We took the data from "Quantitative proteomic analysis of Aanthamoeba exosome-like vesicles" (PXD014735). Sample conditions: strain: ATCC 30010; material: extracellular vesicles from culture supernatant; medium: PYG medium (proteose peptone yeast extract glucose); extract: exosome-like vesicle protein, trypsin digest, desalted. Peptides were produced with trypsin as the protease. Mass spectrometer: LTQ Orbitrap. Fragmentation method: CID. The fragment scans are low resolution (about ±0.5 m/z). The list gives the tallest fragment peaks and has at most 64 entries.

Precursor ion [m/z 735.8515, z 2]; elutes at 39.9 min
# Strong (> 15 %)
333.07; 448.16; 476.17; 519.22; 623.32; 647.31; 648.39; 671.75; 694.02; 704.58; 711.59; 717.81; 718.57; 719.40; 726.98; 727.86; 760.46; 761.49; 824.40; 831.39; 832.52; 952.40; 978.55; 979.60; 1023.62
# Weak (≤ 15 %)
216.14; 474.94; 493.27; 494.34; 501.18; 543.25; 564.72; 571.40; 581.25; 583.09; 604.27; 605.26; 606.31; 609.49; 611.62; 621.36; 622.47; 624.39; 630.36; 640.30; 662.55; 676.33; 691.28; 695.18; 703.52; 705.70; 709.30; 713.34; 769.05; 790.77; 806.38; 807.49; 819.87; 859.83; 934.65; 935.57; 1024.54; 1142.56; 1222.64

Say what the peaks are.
{"y3 +TGR": 333.07, "y4 +D": 448.16, "y5 +A": 519.22, "y6 +Q": 647.31, "y7 +L": 760.46, "y8 +A": 831.39, "y9 +F": 978.55, "y10++ +Y": 571.40, "y12++ +SN": 671.75, "b3 +GAS": 216.14, "b5 +NY": 493.27, "b6 +F": 640.30, "b8 +AL": 824.40, "b9 +Q": 952.40, "b10 +A": 1023.62, "y5-H2O": 501.18, "y6-NH3": 630.36, "b5-NH3": 476.17, "b6-NH3": 623.32, "b8-H2O": 806.38, "b8-NH3": 807.49, "b9-NH3": 935.57, "b12-NH3": 1222.64, "precursor-H2O++": 726.98, "b6-NH3 M+1": 624.39, "y6 M+1": 648.39, "y7 M+1": 761.49, "y8 M+1": 832.52, "y9 M+1": 979.60, "b10 M+1": 1024.54}

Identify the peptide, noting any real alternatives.
GASNYFALQADTGR
Estimated probability: 99%
Other candidates: none

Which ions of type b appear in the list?
b3, b5, b6, b8, b9 and b10.